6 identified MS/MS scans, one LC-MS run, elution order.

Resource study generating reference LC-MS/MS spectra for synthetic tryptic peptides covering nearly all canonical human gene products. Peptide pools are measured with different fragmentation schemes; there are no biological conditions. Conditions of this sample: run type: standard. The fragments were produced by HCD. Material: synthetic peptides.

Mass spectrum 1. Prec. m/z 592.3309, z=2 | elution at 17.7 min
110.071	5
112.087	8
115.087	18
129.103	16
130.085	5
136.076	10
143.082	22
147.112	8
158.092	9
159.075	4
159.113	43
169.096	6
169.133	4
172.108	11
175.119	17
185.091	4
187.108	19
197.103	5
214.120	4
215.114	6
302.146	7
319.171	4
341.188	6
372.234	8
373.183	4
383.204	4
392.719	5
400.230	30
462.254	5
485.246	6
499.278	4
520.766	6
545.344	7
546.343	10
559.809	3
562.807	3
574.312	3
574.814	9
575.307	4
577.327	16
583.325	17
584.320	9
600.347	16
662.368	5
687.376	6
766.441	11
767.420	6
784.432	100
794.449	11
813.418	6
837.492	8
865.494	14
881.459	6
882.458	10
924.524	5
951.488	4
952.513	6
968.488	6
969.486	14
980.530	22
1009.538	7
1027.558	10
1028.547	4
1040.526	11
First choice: SVGRPSPLASGR (0.99)
Precursor mass error: +0.3 ppm
Fragment annotation:
110.071	5	n/a
112.087	8	Imm-R-NH3
115.087	18	n/a
129.103	16	n/a
130.085	5	n/a
136.076	10	n/a
143.082	22	n/a
147.112	8	n/a
158.092	9	y1-NH3+
159.075	4	internal AS
159.113	43	a2+
169.096	6	b2-H2O+
169.133	4	n/a
172.108	11	n/a
175.119	17	y1+
185.091	4	internal PS
187.108	19	b2+
197.103	5	n/a
214.120	4	n/a
215.114	6	y2-NH3+
302.146	7	y3-NH3+
319.171	4	y3+
341.188	6	b7++
372.234	8	a4+
373.183	4	y4-NH3+
383.204	4	b4-NH3+
392.719	5	y8++
400.230	30	b4+
462.254	5	y9-NH3++
485.246	6	n/a
499.278	4	y10++
520.766	6	n/a
545.344	7	n/a
546.343	10	n/a
559.809	3	n/a
562.807	3	n/a
574.312	3	n/a
574.814	9	n/a
575.307	4	n/a
577.327	16	n/a
583.325	17	prec-H2O++
584.320	9	b6+
600.347	16	y6+
662.368	5	n/a
687.376	6	y7+
766.441	11	n/a
767.420	6	n/a
784.432	100	y8+
794.449	11	b8+
813.418	6	n/a
837.492	8	a9+
865.494	14	b9+
881.459	6	n/a
882.458	10	n/a
924.524	5	a10+
951.488	4	n/a
952.513	6	b10+
968.488	6	n/a
969.486	14	n/a
980.530	22	y10-NH3+
1009.538	7	b11+
1027.558	10	n/a
1028.547	4	n/a
1040.526	11	n/a

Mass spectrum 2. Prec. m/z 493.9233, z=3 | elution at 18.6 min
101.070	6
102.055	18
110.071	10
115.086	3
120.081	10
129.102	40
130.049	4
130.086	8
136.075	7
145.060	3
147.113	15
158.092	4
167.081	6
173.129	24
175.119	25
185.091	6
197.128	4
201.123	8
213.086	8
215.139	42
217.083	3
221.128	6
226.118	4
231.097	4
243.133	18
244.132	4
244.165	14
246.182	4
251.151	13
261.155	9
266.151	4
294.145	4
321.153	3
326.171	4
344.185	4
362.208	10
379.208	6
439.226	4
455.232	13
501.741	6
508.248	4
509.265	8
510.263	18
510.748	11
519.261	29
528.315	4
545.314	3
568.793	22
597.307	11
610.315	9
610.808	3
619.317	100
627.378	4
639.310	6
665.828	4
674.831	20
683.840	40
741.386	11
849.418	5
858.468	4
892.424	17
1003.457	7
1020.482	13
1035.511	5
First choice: LETVQGGREATYR (0.99)
Precursor mass error: +0.2 ppm
Fragment annotation:
101.070	6	Imm-Q
102.055	18	Imm-E
110.071	10	n/a
115.086	3	n/a
120.081	10	n/a
129.102	40	n/a
130.049	4	n/a
130.086	8	n/a
136.075	7	Imm-Y
145.060	3	n/a
147.113	15	n/a
158.092	4	y1-NH3+
167.081	6	n/a
173.129	24	internal TV-CO
175.119	25	y1+
185.091	6	n/a
197.128	4	n/a
201.123	8	internal TV
213.086	8	internal ET-H2O
215.139	42	a2+
217.083	3	n/a
221.128	6	n/a
226.118	4	n/a
231.097	4	internal ET
243.133	18	b2+
244.132	4	n/a
244.165	14	n/a
246.182	4	n/a
251.151	13	n/a
261.155	9	n/a
266.151	4	n/a
294.145	4	n/a
321.153	3	y2-NH3+
326.171	4	b3-H2O+
344.185	4	b3+
362.208	10	n/a
379.208	6	n/a
439.226	4	y3+
455.232	13	y8++
501.741	6	n/a
508.248	4	n/a
509.265	8	n/a
510.263	18	y4+
510.748	11	y9-NH3++
519.261	29	y9++
528.315	4	n/a
545.314	3	n/a
568.793	22	y10++
597.307	11	n/a
610.315	9	b6-H2O+
610.808	3	y11-NH3++
619.317	100	y11++
627.378	4	n/a
639.310	6	y5+
665.828	4	n/a
674.831	20	y12-H2O++
683.840	40	y12++
741.386	11	n/a
849.418	5	n/a
858.468	4	n/a
892.424	17	y8-NH3+
1003.457	7	n/a
1020.482	13	y9-NH3+
1035.511	5	n/a

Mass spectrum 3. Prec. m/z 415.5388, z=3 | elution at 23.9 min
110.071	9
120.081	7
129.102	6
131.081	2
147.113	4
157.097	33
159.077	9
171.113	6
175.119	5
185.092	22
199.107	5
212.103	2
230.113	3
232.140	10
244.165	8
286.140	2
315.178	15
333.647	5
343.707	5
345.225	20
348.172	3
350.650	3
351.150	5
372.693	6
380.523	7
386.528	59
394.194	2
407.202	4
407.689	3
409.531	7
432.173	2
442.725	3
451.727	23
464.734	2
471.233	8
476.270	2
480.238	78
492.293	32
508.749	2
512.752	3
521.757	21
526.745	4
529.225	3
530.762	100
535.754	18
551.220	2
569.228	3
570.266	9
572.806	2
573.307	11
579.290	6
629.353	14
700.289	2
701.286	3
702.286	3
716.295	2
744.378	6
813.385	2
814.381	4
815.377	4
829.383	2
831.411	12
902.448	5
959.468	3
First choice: SPTGASDHFLGR (0.99)
Precursor mass error: +0.0 ppm
Fragment annotation:
110.071	9	Imm-H
120.081	7	Imm-F
129.102	6	n/a
131.081	2	internal TG-CO
147.113	4	n/a
157.097	33	a2+
159.077	9	internal TG
171.113	6	internal LG
175.119	5	y1+
185.092	22	b2+
199.107	5	internal PT
212.103	2	internal TGA-H2O
230.113	3	internal TGA
232.140	10	y2+
244.165	8	n/a
286.140	2	b3+
315.178	15	y5++
333.647	5	n/a
343.707	5	n/a
345.225	20	y3+
348.172	3	n/a
350.650	3	n/a
351.150	5	n/a
372.693	6	y6++
380.523	7	n/a
386.528	59	y11+++
394.194	2	n/a
407.202	4	y7-H2O++
407.689	3	n/a
409.531	7	prec-H2O+++
432.173	2	n/a
442.725	3	y8-H2O++
451.727	23	y8++
464.734	2	n/a
471.233	8	y9-H2O++
476.270	2	n/a
480.238	78	y9++
492.293	32	y4+
508.749	2	n/a
512.752	3	n/a
521.757	21	y10-H2O++
526.745	4	b11-H2O++
529.225	3	internal PTGASD
530.762	100	y10++
535.754	18	b11++
551.220	2	n/a
569.228	3	n/a
570.266	9	n/a
572.806	2	n/a
573.307	11	n/a
579.290	6	y11++
629.353	14	y5+
700.289	2	n/a
701.286	3	n/a
702.286	3	n/a
716.295	2	n/a
744.378	6	y6+
813.385	2	n/a
814.381	4	y7-NH3+
815.377	4	y7-NH3+ M+1
829.383	2	n/a
831.411	12	y7+
902.448	5	y8+
959.468	3	y9+

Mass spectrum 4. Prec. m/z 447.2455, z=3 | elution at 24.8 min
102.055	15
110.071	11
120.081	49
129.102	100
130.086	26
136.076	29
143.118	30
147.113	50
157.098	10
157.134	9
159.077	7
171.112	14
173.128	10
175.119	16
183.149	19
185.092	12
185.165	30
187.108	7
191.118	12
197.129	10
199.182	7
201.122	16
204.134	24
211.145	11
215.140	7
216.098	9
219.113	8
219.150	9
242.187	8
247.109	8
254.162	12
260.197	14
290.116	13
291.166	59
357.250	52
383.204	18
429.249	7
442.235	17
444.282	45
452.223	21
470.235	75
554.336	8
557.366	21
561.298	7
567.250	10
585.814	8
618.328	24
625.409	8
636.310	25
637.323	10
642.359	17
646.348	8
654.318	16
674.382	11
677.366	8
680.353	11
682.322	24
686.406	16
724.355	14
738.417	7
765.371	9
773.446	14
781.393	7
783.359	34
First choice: RPESPSEISPIK (0.99)
Precursor mass error: +0.3 ppm
Fragment annotation:
102.055	15	Imm-E
110.071	11	n/a
120.081	49	n/a
129.102	100	y1-H2O+
130.086	26	y1-NH3+
136.076	29	n/a
143.118	30	n/a
147.113	50	y1+
157.098	10	n/a
157.134	9	n/a
159.077	7	n/a
171.112	14	n/a
173.128	10	n/a
175.119	16	n/a
183.149	19	n/a
185.092	12	n/a
185.165	30	n/a
187.108	7	n/a
191.118	12	n/a
197.129	10	n/a
199.182	7	n/a
201.122	16	n/a
204.134	24	n/a
211.145	11	n/a
215.140	7	n/a
216.098	9	n/a
219.113	8	n/a
219.150	9	n/a
242.187	8	y2-H2O+
247.109	8	n/a
254.162	12	b2+
260.197	14	y2+
290.116	13	n/a
291.166	59	n/a
357.250	52	y3+
383.204	18	b3+
429.249	7	n/a
442.235	17	n/a
444.282	45	y4+
452.223	21	b4-H2O+
470.235	75	b4+
554.336	8	n/a
557.366	21	y5+
561.298	7	n/a
567.250	10	n/a
585.814	8	n/a
618.328	24	n/a
625.409	8	n/a
636.310	25	b6-H2O+
637.323	10	n/a
642.359	17	n/a
646.348	8	n/a
654.318	16	b6+
674.382	11	n/a
677.366	8	n/a
680.353	11	n/a
682.322	24	n/a
686.406	16	y6+
724.355	14	n/a
738.417	7	n/a
765.371	9	n/a
773.446	14	y7+
781.393	7	n/a
783.359	34	b7+

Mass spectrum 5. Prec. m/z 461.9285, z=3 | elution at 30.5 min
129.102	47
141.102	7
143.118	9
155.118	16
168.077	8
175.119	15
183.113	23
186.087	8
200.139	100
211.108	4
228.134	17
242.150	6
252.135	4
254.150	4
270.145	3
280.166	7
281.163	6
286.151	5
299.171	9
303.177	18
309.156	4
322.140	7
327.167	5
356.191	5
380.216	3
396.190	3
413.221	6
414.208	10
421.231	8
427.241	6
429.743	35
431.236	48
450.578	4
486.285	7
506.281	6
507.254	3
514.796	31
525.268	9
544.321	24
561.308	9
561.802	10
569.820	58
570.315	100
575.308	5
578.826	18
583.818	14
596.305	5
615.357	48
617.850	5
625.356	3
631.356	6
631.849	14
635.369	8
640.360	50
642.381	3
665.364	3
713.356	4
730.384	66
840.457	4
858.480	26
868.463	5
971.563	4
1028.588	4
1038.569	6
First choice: NLQGIKDALQQR (0.99)
Precursor mass error: +0.5 ppm
Fragment annotation:
129.102	47	n/a
141.102	7	n/a
143.118	9	n/a
155.118	16	n/a
168.077	8	n/a
175.119	15	y1+
183.113	23	n/a
186.087	8	internal QG
200.139	100	a2+
211.108	4	b2-NH3+
228.134	17	b2+
242.150	6	internal LQ
252.135	4	n/a
254.150	4	n/a
270.145	3	n/a
280.166	7	n/a
281.163	6	n/a
286.151	5	y2-NH3+
299.171	9	internal LQG
303.177	18	y2+
309.156	4	n/a
322.140	7	n/a
327.167	5	n/a
356.191	5	b3+
380.216	3	n/a
396.190	3	b4-NH3+
413.221	6	n/a
414.208	10	y3-NH3+
421.231	8	y7-NH3++
427.241	6	n/a
429.743	35	y7++
431.236	48	y3+
450.578	4	n/a
486.285	7	y8++
506.281	6	y9-NH3++
507.254	3	n/a
514.796	31	y9++
525.268	9	n/a
544.321	24	y4+
561.308	9	n/a
561.802	10	n/a
569.820	58	y10-H2O++
570.315	100	y10-NH3++
575.308	5	n/a
578.826	18	y10++
583.818	14	n/a
596.305	5	n/a
615.357	48	y5+
617.850	5	n/a
625.356	3	n/a
631.356	6	n/a
631.849	14	n/a
635.369	8	y11++
640.360	50	n/a
642.381	3	n/a
665.364	3	n/a
713.356	4	y6-NH3+
730.384	66	y6+
840.457	4	b8+
858.480	26	y7+
868.463	5	n/a
971.563	4	y8+
1028.588	4	y9+
1038.569	6	n/a

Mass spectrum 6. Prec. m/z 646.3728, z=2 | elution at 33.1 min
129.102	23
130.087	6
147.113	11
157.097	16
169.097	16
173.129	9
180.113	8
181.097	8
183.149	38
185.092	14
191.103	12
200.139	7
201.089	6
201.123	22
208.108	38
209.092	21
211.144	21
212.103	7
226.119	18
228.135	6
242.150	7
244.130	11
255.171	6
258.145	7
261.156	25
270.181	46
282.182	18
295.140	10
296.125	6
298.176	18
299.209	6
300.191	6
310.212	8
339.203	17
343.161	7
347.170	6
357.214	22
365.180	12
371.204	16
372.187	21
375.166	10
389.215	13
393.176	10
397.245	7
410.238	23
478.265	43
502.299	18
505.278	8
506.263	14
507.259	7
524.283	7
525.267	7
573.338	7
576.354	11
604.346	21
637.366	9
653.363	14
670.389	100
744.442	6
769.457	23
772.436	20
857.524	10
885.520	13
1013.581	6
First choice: QPSPIVPALQNK (0.99)
Precursor mass error: +1.1 ppm
Fragment annotation:
129.102	23	y1-H2O+
130.087	6	y1-NH3+
147.113	11	y1+
157.097	16	internal PS-CO
169.097	16	internal PA
173.129	9	n/a
180.113	8	n/a
181.097	8	n/a
183.149	38	internal PI-CO
185.092	14	internal PS
191.103	12	n/a
200.139	7	n/a
201.089	6	n/a
201.123	22	n/a
208.108	38	b2-H2O+
209.092	21	b2-NH3+
211.144	21	internal PI
212.103	7	n/a
226.119	18	b2+
228.135	6	n/a
242.150	7	internal LQ
244.130	11	y2-NH3+
255.171	6	n/a
258.145	7	n/a
261.156	25	y2+
270.181	46	n/a
282.182	18	internal PAL
295.140	10	b3-H2O+
296.125	6	b3-NH3+
298.176	18	internal SPI
299.209	6	n/a
300.191	6	n/a
310.212	8	internal PIV
339.203	17	n/a
343.161	7	n/a
347.170	6	n/a
357.214	22	n/a
365.180	12	n/a
371.204	16	y3-H2O+
372.187	21	y3-NH3+
375.166	10	n/a
389.215	13	y3+
393.176	10	b4-NH3+
397.245	7	internal SPIV
410.238	23	internal PALQ
478.265	43	n/a
502.299	18	y4+
505.278	8	b5-H2O+
506.263	14	b5-NH3+
507.259	7	n/a
524.283	7	internal PALQN
525.267	7	n/a
573.338	7	y5+
576.354	11	n/a
604.346	21	b6-H2O+
637.366	9	prec-H2O++
653.363	14	y6-NH3+
670.389	100	y6+
744.442	6	n/a
769.457	23	y7+
772.436	20	b8-H2O+
857.524	10	n/a
885.520	13	b9-H2O+
1013.581	6	b10-H2O+